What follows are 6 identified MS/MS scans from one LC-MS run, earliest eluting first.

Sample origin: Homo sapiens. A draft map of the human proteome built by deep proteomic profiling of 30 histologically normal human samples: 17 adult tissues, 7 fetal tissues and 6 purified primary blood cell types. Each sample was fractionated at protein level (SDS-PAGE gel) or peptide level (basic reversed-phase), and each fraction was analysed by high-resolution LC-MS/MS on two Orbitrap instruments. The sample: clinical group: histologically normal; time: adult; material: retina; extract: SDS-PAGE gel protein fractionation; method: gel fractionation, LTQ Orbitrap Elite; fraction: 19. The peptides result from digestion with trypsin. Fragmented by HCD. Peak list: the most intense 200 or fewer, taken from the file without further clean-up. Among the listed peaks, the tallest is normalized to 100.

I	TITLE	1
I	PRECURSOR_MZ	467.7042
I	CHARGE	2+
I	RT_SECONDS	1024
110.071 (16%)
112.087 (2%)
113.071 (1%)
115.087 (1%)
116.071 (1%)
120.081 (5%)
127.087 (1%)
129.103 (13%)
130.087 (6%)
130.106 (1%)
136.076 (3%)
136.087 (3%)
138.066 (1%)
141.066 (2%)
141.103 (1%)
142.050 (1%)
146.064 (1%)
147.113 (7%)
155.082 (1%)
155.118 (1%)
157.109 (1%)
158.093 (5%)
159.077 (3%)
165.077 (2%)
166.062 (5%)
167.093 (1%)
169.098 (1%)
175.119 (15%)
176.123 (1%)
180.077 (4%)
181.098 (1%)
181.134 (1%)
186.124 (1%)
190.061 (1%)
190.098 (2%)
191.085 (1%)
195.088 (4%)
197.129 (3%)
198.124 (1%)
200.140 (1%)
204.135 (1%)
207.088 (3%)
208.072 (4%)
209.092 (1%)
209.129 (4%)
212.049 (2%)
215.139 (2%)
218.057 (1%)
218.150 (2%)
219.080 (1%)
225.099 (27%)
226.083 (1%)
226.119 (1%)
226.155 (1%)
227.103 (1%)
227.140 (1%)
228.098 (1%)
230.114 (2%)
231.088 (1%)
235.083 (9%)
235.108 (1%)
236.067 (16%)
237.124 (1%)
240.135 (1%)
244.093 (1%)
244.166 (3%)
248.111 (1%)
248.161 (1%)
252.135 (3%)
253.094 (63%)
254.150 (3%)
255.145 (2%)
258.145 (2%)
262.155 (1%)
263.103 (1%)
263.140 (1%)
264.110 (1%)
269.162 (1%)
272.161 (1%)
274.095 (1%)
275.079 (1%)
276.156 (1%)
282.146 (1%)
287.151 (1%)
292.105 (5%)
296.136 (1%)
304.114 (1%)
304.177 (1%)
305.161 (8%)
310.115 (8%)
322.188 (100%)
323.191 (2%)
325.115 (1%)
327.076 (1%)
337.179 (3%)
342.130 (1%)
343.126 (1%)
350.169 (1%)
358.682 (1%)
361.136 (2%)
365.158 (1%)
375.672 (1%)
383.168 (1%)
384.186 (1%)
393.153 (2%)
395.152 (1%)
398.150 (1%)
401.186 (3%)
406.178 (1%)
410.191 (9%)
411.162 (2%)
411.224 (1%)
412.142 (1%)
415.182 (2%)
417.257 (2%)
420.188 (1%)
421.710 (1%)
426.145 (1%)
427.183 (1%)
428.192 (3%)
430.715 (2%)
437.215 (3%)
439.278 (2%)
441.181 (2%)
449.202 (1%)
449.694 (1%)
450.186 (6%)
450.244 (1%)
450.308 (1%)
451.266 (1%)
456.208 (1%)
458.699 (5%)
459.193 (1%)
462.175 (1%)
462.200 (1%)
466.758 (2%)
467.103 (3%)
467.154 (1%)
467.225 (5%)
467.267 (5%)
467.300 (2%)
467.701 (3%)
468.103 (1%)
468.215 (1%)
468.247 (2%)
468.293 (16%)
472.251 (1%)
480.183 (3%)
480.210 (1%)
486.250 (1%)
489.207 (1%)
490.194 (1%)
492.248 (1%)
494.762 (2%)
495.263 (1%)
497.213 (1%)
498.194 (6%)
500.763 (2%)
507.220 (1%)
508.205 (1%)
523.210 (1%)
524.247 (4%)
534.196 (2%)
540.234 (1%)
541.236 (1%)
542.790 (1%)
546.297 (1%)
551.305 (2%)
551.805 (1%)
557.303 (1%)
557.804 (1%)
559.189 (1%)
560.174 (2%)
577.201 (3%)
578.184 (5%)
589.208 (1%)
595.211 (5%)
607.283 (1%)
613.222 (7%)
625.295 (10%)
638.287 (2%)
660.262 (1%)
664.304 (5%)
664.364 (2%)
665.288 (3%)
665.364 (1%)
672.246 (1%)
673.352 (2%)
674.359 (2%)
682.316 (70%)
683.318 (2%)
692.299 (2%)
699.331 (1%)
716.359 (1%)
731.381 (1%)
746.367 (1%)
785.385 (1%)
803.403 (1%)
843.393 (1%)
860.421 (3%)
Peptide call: DHGTSDFR
Confidence: 99%
Chemical formula: C38H55N13O15; Mass error: -0.2 ppm
What each peak is:
- immonium H, 110.071
- immonium R-NH3, 112.087
- immonium F, 120.081
- internal-GT-H2O, 141.066
- y1-H2O, 157.109
- y1-NH3, 158.093
- internal-GT, 159.077
- internal-HG-CO, 167.093
- y1, 175.119
- y1 isotope, 176.123
- internal-HG, 195.088
- a2, 225.099
- b2-H2O, 235.083
- internal-DF-CO, 235.108
- b2, 253.094
- internal-DF, 263.103
- b3-H2O, 292.105
- internal-HGT, 296.136
- internal-TSD, 304.114
- y2-H2O, 304.177
- y2-NH3, 305.161
- b3, 310.115
- y2, 322.188
- y2 isotope, 323.191
- internal-GTSD, 361.136
- a4, 383.168
- b4-H2O, 393.153
- y7-H2O++, 401.186
- y7++, 410.191
- b4, 411.162
- y3-NH3, 420.188
- y3, 437.215
- parent-H2O++, 458.699
- parent-NH3++, 459.193
- parent++, 467.701
- b5-H2O, 480.183
- b5, 498.194
- y4-NH3, 507.220
- y4, 524.247
- b6-H2O, 595.211
- y5-H2O, 607.283
- b6, 613.222
- y5, 625.295
- y6-H2O, 664.304
- y6-NH3, 665.288
- y6, 682.316
- y6 isotope, 683.318

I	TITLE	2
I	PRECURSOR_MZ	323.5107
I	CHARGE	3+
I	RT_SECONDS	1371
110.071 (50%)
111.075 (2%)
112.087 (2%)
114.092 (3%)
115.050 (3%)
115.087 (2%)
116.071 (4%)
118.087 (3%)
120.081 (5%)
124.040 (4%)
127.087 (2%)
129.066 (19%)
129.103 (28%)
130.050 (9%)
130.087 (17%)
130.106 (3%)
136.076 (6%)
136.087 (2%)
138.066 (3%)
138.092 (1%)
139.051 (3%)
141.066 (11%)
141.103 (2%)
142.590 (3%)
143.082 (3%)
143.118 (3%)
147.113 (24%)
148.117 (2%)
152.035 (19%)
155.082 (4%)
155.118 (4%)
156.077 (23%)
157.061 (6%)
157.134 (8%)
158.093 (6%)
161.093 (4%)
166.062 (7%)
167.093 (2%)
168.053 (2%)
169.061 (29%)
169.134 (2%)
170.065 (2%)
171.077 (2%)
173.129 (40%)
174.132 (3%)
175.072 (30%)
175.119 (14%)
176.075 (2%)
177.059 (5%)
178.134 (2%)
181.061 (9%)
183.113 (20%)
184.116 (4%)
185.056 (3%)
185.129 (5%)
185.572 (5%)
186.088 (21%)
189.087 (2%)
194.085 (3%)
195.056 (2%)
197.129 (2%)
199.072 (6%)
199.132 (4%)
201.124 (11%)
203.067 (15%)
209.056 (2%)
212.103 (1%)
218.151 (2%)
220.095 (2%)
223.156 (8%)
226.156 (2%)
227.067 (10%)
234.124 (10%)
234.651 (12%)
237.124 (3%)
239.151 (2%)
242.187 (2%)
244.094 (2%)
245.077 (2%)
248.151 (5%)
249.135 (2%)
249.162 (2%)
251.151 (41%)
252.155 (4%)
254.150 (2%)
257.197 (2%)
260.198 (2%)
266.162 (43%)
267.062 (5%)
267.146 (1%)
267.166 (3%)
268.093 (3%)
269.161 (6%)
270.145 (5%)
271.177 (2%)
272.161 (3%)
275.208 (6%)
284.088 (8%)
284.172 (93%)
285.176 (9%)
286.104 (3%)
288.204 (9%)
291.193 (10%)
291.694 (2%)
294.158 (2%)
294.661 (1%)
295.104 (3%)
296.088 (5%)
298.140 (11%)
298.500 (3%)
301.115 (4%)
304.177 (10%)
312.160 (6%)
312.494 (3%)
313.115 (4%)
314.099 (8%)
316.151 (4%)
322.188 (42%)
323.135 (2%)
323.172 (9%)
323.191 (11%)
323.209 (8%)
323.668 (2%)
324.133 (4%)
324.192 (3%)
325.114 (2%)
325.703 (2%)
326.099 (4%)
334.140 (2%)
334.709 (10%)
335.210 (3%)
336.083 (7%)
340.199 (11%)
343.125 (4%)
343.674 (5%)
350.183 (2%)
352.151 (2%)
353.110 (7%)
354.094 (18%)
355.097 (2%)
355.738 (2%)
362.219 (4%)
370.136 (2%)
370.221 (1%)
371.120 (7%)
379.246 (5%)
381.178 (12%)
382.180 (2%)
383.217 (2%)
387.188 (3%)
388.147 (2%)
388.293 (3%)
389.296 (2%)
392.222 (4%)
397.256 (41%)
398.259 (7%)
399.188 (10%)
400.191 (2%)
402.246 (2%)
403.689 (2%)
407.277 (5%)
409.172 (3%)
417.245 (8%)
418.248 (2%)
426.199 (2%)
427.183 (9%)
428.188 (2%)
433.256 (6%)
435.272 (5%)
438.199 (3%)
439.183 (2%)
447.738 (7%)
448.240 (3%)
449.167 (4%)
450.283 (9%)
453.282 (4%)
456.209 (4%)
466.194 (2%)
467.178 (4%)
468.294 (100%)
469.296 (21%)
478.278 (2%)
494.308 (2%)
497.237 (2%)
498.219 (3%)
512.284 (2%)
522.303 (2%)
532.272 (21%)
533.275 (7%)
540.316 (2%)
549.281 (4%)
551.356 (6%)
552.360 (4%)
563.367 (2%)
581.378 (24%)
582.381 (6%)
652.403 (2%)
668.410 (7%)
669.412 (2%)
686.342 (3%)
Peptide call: GQN(deam)SLALHK
Confidence: 99%
Chemical formula: C41H69N13O14; Mass error: +1.6 ppm
What each peak is:
- immonium H, 110.071
- immonium H isotope, 111.075
- y1-H2O, 129.103
- y1-NH3, 130.087
- y1-H2O isotope, 130.106
- y2++, 142.590
- y1, 147.113
- y1 isotope, 148.117
- a2, 158.093
- b2-NH3, 169.061
- b2-NH3 isotope, 170.065
- b2, 186.088
- y3++, 199.132
- y4++, 234.651
- internal-SLA-H2O, 254.150
- y2-H2O, 266.162
- y2-NH3, 267.146
- y2-H2O isotope, 267.166
- internal-SLA, 272.161
- b3-NH3, 284.088
- y2, 284.172
- y2 isotope, 285.176
- y5++, 291.193
- y5++ isotope, 291.694
- internal-N(deam)SL-H2O, 298.140
- b3, 301.115
- internal-N(deam)SL, 316.151
- internal-ALH, 322.188
- internal-ALH isotope, 323.191
- y6-H2O++, 325.703
- y6++, 334.709
- y6++ isotope, 335.210
- b4-H2O, 370.136
- b4-NH3, 371.120
- y3-H2O, 379.246
- y7-H2O++, 383.217
- internal-N(deam)SLA, 387.188
- b4, 388.147
- y7++, 392.222
- y3, 397.256
- y3 isotope, 398.259
- internal-LALH, 435.272
- y8-NH3++, 447.738
- y8-NH3++ isotope, 448.240
- y4-H2O, 450.283
- y4, 468.294
- y4 isotope, 469.296
- y5, 581.378
- y5 isotope, 582.381
- y6, 668.410
- y6 isotope, 669.412

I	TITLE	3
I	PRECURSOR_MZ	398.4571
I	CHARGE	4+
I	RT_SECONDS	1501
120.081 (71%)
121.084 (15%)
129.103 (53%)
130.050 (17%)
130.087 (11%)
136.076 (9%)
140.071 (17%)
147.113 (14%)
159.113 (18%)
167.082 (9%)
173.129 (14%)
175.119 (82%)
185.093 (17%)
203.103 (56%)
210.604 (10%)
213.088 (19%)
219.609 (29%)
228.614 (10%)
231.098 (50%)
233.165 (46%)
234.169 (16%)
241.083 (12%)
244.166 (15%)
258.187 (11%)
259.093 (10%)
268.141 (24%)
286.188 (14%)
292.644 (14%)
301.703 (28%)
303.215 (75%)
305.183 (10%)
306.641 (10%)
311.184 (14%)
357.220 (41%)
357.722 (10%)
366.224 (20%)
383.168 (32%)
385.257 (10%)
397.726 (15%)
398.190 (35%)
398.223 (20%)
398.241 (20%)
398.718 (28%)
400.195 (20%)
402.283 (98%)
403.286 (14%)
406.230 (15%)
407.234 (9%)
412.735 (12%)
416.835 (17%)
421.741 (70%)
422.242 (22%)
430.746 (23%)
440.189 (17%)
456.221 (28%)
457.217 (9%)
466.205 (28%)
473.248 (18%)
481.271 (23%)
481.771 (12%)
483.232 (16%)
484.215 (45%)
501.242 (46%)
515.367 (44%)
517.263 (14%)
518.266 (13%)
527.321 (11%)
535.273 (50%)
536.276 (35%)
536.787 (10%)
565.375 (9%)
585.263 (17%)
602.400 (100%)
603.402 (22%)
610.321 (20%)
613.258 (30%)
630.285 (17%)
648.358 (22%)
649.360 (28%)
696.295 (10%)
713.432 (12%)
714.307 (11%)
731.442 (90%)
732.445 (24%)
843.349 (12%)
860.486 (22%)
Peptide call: QRN(deam)TETEESLVKR
Confidence: 98%
Chemical formula: C64H111N21O26; Mass error: -1.0 ppm
What each peak is:
- y1, 175.119
- internal-TE-CO, 203.103
- internal-TE-H2O, 213.088
- internal-TE, 231.098
- internal-EE-H2O, 241.083
- y4++, 258.187
- internal-EE, 259.093
- b2-NH3, 268.141
- y2-NH3, 286.188
- y5++, 301.703
- y2, 303.215
- b5-H2O++, 306.641
- y6-H2O++, 357.220
- y6-H2O++ isotope, 357.722
- y6++, 366.224
- b3-NH3, 383.168
- y3-NH3, 385.257
- b3, 400.195
- y3, 402.283
- y3 isotope, 403.286
- y7-H2O++, 421.741
- y7-H2O++ isotope, 422.242
- y7++, 430.746
- a4, 473.248
- y8++, 481.271
- y8++ isotope, 481.771
- b4-H2O, 483.232
- b4-NH3, 484.215
- b4, 501.242
- y4, 515.367
- y9-H2O++, 536.787
- y5, 602.400
- y5 isotope, 603.402
- b5-NH3, 613.258
- b5, 630.285
- y6-H2O, 713.432
- b6-NH3, 714.307
- y6, 731.442
- y6 isotope, 732.445
- b7-NH3, 843.349
- y7, 860.486

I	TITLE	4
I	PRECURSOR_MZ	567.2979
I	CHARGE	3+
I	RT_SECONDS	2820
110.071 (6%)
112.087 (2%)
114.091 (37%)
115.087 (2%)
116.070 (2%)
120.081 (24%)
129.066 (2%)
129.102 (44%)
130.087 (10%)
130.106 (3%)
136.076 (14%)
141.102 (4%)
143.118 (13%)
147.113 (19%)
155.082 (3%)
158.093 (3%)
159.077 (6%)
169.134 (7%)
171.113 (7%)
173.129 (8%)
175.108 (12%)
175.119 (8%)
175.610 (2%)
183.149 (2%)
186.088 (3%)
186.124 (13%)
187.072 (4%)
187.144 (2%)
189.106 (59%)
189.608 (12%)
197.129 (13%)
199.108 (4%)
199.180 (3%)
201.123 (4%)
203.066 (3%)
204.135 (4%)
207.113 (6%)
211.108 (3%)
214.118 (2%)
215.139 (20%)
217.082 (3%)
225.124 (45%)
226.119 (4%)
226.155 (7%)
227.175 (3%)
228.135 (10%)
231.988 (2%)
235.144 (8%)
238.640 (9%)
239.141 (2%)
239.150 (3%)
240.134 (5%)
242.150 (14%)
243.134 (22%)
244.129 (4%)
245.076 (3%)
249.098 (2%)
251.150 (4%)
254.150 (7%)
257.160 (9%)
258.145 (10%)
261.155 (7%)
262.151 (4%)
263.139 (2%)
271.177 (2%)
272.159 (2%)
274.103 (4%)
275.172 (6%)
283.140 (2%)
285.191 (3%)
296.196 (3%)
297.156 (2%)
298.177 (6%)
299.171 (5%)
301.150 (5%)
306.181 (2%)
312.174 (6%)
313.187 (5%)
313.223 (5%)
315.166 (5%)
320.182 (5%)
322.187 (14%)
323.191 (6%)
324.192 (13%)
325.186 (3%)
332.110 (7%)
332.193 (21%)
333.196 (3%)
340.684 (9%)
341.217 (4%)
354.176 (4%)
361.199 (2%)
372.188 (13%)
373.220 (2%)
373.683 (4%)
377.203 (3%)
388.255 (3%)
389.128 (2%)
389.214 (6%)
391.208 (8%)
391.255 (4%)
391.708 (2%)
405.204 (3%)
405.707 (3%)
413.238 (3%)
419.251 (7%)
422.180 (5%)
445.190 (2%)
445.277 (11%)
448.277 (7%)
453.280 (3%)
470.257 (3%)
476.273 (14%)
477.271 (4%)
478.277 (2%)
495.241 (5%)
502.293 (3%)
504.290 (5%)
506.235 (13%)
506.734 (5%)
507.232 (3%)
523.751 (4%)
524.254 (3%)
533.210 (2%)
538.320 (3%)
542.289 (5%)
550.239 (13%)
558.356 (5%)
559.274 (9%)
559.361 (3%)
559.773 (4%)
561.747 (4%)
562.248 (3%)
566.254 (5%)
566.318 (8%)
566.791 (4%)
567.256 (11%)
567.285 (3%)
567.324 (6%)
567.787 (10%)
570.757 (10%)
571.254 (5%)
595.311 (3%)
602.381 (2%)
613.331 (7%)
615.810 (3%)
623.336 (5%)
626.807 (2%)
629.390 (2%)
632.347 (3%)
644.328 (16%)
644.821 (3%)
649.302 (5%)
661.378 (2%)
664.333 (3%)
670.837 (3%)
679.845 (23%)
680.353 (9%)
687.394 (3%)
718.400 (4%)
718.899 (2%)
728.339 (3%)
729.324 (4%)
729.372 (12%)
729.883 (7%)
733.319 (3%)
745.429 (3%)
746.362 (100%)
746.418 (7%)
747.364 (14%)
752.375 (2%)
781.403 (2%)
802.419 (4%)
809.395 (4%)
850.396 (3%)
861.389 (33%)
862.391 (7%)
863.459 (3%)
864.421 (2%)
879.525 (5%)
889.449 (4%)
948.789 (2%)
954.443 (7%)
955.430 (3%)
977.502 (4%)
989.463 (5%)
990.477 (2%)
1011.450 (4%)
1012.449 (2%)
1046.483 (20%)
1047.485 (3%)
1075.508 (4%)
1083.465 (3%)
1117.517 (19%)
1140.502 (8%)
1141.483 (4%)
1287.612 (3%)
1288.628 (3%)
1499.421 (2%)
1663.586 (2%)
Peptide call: (ac)-VTVAGLAGKDPVQC(cam)SR
Confidence: 99%
Chemical formula: C71H122N22O24S; Mass error: -0.3 ppm
What each peak is:
- immonium R-NH3, 112.087
- a1, 114.091
- y1-NH3, 158.093
- y1, 175.119
- a2, 215.139
- b2-H2O, 225.124
- internal-VAG, 228.135
- internal-AGL, 242.150
- b2, 243.134
- internal-TVA-H2O, 254.150
- internal-AGK, 257.160
- y2, 262.151
- internal-TVA, 272.159
- internal-GLAG, 299.171
- internal-GKD, 301.150
- internal-AGLA, 313.187
- b3-H2O, 324.192
- internal-PVQ, 325.186
- internal-VAGL, 341.217
- internal-AGKD, 372.188
- y6++, 373.683
- b4, 413.238
- y3, 422.180
- b5, 470.257
- y8++, 495.241
- y9++, 523.751
- y9++ isotope, 524.254
- y4-NH3, 533.210
- y4, 550.239
- y10++, 559.274
- y10++ isotope, 559.773
- y11++, 615.810
- y12++, 644.328
- y5, 649.302
- y13-H2O++, 670.837
- y13++, 679.845
- y13++ isotope, 680.353
- y6-H2O, 728.339
- y6-NH3, 729.324
- y14++, 729.372
- y6, 746.362
- y6 isotope, 747.364
- y7, 861.389
- y7 isotope, 862.391

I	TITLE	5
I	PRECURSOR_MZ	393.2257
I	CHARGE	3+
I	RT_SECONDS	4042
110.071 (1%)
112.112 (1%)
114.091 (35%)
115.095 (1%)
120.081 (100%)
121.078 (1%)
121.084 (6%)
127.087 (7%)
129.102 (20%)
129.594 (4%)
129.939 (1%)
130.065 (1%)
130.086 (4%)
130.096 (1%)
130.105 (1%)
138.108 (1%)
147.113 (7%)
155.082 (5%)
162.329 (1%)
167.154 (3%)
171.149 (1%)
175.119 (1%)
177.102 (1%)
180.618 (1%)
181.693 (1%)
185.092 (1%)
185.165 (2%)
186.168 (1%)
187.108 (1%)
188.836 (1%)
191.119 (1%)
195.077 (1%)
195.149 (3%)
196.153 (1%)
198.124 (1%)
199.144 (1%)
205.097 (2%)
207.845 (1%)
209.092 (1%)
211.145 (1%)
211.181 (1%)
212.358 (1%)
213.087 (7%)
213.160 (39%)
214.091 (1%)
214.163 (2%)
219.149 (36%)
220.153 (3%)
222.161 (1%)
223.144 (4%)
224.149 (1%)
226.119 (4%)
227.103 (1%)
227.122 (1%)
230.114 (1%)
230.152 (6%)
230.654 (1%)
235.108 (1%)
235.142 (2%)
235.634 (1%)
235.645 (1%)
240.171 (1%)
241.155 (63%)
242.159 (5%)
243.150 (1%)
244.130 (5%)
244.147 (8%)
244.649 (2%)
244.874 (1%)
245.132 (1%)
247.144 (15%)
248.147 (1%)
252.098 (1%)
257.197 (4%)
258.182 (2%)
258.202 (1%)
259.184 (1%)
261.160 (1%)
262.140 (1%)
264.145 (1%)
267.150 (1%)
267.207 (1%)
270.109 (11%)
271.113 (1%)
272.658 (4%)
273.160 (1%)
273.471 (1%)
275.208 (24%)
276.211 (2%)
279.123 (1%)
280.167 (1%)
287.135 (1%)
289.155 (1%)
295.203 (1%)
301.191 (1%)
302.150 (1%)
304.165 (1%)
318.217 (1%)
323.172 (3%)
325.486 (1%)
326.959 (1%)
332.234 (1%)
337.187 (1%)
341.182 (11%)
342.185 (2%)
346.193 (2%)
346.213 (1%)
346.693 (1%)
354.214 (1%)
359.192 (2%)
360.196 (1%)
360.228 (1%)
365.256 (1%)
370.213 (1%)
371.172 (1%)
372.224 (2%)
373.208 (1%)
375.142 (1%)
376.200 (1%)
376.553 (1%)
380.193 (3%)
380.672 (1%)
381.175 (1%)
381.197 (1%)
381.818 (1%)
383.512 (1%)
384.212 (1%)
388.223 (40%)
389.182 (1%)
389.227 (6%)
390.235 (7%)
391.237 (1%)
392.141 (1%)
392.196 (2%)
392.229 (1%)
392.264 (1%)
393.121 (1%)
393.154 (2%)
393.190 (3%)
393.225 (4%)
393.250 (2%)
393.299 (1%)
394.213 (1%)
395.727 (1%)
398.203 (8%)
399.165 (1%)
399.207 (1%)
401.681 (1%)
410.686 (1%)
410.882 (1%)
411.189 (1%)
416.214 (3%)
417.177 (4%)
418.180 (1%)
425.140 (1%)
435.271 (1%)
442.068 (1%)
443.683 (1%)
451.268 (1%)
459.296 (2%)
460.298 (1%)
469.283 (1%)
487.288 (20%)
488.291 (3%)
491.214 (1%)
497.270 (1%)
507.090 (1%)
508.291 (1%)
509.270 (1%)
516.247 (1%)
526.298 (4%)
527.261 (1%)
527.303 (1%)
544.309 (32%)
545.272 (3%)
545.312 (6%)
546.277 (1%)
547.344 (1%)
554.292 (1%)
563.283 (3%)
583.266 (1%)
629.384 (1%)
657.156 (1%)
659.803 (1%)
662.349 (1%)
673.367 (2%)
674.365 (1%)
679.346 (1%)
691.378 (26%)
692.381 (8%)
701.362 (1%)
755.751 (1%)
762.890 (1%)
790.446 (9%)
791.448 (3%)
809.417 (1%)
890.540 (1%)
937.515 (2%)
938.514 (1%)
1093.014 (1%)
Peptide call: (ac)-VVFVFGPDKK
Confidence: 99%
Chemical formula: C58H88N12O14; Mass error: +0.8 ppm
What each peak is:
- a1, 114.091
- a1 isotope, 115.095
- immonium F, 120.081
- immonium F isotope, 121.084
- internal-GP-CO, 127.087
- y1-H2O, 129.102
- y2-NH3++, 129.594
- y1-NH3, 130.086
- y2++, 138.108
- y1, 147.113
- internal-GP, 155.082
- internal-FG-CO, 177.102
- internal-PD-CO, 185.092
- y3-NH3++, 187.108
- internal-FG, 205.097
- internal-PD, 213.087
- a2, 213.160
- internal-PD isotope, 214.091
- a2 isotope, 214.163
- internal-VF-CO, 219.149
- internal-VF-CO isotope, 220.153
- b2-H2O, 223.144
- b2-H2O isotope, 224.149
- y4-H2O++, 235.142
- y4-NH3++, 235.634
- y4-H2O++ isotope, 235.645
- b2, 241.155
- b2 isotope, 242.159
- internal-DK, 244.130
- y4++, 244.147
- y4++ isotope, 244.649
- internal-VF, 247.144
- internal-VF isotope, 248.147
- y2-H2O, 257.197
- y2-NH3, 258.182
- y2-H2O isotope, 258.202
- y2-NH3 isotope, 259.184
- y5-NH3++, 264.145
- internal-GPD, 270.109
- internal-GPD isotope, 271.113
- y5++, 272.658
- y5++ isotope, 273.160
- y2, 275.208
- y2 isotope, 276.211
- internal-FGP, 302.150
- internal-VFG, 304.165
- y6-H2O++, 337.187
- internal-PDK, 341.182
- internal-PDK isotope, 342.185
- y6++, 346.193
- internal-VFV, 346.213
- y6++ isotope, 346.693
- a3, 360.228
- b3-H2O, 370.213
- y3-H2O, 372.224
- y3-NH3, 373.208
- b3, 388.223
- b3 isotope, 389.227
- y3, 390.235
- y3 isotope, 391.237
- parent+++, 393.225
- internal-FVF, 394.213
- y7++, 395.727
- internal-GPDK, 398.203
- internal-GPDK isotope, 399.207
- internal-FGPD, 417.177
- internal-FGPD isotope, 418.180
- a4, 459.296
- a4 isotope, 460.298
- b4-H2O, 469.283
- b4, 487.288
- b4 isotope, 488.291
- y5-H2O, 526.298
- y5-H2O isotope, 527.303
- y5, 544.309
- y5 isotope, 545.312
- b6-H2O, 673.367
- b6-H2O isotope, 674.365
- b6, 691.378
- b6 isotope, 692.381
- y7, 790.446
- y7 isotope, 791.448
- y8, 937.515
- y8 isotope, 938.514

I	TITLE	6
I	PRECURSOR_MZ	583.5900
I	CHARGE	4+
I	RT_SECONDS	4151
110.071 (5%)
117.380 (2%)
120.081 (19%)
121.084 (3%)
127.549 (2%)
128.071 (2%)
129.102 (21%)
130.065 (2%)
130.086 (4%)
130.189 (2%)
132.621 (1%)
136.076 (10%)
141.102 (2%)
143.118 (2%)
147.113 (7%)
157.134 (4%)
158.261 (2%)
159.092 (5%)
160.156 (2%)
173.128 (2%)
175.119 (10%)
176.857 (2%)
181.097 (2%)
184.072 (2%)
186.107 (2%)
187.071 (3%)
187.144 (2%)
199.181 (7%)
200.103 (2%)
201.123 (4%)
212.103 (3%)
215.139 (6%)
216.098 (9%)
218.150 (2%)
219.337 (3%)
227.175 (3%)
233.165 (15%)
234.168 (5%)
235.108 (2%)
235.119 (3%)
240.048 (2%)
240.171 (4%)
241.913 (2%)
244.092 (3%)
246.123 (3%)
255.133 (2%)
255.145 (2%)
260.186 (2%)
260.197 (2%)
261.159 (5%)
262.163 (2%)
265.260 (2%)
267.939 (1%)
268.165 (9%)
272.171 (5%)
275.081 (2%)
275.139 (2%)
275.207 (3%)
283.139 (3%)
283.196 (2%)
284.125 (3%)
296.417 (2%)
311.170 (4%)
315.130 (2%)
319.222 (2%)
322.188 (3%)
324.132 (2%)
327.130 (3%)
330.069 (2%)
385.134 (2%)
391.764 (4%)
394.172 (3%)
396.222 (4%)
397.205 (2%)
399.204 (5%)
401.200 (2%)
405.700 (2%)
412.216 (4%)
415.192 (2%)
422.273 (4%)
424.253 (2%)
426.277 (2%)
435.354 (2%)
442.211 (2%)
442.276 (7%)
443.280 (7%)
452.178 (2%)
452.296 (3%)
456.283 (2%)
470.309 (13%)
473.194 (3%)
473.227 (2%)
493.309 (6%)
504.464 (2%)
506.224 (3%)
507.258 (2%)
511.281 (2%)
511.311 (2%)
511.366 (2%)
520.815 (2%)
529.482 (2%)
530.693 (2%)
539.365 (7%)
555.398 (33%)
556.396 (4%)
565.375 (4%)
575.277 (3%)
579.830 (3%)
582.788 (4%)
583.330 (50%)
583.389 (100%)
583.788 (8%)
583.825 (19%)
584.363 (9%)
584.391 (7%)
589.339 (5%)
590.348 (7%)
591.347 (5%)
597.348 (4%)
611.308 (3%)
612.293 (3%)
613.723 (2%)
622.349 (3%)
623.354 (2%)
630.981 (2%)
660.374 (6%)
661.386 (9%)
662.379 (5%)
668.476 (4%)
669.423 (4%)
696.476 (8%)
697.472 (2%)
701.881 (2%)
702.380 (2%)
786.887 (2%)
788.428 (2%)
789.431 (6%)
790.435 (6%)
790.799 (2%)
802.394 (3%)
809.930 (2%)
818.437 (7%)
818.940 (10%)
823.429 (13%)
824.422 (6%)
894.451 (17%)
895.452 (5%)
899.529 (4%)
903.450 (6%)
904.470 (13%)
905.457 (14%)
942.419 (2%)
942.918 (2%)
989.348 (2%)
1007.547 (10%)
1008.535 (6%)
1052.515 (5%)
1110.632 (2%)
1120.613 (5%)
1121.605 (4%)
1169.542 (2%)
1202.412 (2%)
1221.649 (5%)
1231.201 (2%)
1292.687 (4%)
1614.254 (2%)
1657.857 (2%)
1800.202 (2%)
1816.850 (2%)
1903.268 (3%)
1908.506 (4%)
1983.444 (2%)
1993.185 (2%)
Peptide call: RLVTLISQQATLLASNEAFKK
Confidence: 99%
Chemical formula: C104H179N29O31; Mass error: -0.6 ppm
What each peak is:
- immonium F, 120.081
- immonium F isotope, 121.084
- y1-H2O, 129.102
- y1-NH3, 130.086
- y1, 147.113
- y2, 275.207
- b5-H2O++, 283.196
- internal-NEA, 315.130
- y7++, 412.216
- internal-SQQA, 415.192
- y3, 422.273
- b4-H2O, 452.296
- b8++, 456.283
- b4, 470.309
- y4, 493.309
- b9-H2O++, 511.311
- b5-H2O, 565.375
- b11-H2O++, 597.348
- y5, 622.349
- y5 isotope, 623.354
- a6, 668.476
- b6, 696.476
- y13-H2O++, 701.881
- y13-NH3++, 702.380
- y15-NH3++, 809.930
- y15++, 818.437
- y15++ isotope, 818.940
- y7, 823.429
- y8, 894.451
- y8 isotope, 895.452
- y9, 1007.547
- y10, 1120.613